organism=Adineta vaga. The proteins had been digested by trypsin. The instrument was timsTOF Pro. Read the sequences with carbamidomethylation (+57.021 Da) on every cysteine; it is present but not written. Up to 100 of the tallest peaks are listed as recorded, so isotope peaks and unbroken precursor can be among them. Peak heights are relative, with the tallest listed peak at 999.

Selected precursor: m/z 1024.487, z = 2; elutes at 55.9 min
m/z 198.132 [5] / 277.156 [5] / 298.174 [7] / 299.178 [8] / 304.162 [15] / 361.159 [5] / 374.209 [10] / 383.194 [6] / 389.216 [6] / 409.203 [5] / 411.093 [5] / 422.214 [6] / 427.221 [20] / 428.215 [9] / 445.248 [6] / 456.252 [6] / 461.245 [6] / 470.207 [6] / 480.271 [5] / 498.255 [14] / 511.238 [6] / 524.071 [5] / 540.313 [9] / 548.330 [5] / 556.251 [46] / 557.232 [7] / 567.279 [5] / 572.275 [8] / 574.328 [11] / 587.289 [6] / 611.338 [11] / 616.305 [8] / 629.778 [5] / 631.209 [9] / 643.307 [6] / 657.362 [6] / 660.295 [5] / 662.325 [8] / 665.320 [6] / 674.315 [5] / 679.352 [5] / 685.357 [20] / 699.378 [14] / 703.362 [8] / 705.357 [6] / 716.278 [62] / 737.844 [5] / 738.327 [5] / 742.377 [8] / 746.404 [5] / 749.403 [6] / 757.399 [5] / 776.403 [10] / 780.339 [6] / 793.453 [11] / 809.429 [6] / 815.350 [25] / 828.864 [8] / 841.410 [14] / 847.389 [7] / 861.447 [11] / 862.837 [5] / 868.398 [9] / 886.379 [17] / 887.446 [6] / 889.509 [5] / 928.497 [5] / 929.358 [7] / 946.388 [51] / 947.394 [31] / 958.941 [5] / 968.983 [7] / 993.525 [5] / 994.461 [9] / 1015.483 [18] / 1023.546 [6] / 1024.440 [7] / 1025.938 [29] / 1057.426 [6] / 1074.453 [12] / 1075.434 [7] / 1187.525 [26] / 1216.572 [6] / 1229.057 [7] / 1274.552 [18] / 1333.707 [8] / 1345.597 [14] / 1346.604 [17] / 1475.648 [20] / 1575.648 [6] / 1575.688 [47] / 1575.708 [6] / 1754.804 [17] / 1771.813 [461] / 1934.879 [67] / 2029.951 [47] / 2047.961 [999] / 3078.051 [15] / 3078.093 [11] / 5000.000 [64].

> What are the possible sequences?
IYPVSEATLQMVCHDER
How sure: secure

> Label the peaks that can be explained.
2047.961 is p, 1771.813 is y15, 1934.879 is y16, 716.278 is y5, 946.388 is y7, 1575.688 is y13, 556.251 is y4, 947.394 is y7 13C, 1187.525 is y9, 815.350 is y6, 1015.483 is p-18^2, 1754.804 is y15-17, 304.162 is y2, 1074.453 is y8, 861.447 is b8, 374.209 is b3, 742.377 is b7-18, 929.358 is y7-17, 1057.426 is y8-17, 277.156 is b2, 958.941 is y16-18^2

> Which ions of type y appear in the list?
y2, y4, y5, y6, y7, y8, y9, y13, y15 and y16.

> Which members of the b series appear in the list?
b2, b3 and b8.

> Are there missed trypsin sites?
Count: 0.